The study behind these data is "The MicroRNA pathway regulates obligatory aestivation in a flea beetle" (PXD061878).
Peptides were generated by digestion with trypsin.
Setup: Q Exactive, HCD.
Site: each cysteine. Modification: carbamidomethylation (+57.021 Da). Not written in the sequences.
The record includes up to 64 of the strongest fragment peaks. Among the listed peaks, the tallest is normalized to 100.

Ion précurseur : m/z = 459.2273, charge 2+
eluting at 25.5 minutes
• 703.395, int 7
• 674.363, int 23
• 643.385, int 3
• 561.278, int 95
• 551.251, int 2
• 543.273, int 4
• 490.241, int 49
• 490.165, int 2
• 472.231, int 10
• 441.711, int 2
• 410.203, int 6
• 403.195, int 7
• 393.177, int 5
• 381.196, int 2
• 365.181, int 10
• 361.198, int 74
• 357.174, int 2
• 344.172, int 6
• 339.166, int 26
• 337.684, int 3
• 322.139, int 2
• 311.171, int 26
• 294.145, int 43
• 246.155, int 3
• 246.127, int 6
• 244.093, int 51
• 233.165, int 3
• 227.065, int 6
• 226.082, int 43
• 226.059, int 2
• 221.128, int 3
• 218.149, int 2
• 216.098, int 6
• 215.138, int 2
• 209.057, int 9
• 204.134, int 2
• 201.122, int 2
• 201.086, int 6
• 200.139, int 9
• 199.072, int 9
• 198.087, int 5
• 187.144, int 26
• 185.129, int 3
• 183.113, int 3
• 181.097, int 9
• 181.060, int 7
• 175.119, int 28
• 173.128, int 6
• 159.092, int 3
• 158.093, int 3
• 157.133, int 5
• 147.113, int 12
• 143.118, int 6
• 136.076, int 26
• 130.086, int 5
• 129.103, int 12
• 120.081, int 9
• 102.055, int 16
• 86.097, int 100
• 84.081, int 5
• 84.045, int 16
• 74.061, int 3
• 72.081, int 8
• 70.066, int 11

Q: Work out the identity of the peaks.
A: {"175.119": "y1 +R", "361.198": "y2 +W", "490.241": "y3 +E", "561.278": "y4 +A", "674.363": "y5 +I", "337.684": "y5(2+)", "244.093": "b2 +EN", "357.174": "b3 +I", "158.093": "y1-NH3", "344.172": "y2-NH3", "472.231": "y3-H2O", "543.273": "y4-H2O", "226.082": "b2-H2O", "227.065": "b2-NH3", "339.166": "b3-H2O", "410.203": "b4-H2O", "102.055": "a1", "216.098": "a2", "157.133": "internal-IA-CO", "185.129": "internal-IA", "201.086": "internal-AE", "84.045": "immonium E-H2O", "86.097": "immonium L/I", "159.092": "immonium W"}

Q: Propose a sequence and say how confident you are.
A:
1. ENIAEWR (very strong)

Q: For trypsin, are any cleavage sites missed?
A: It has none.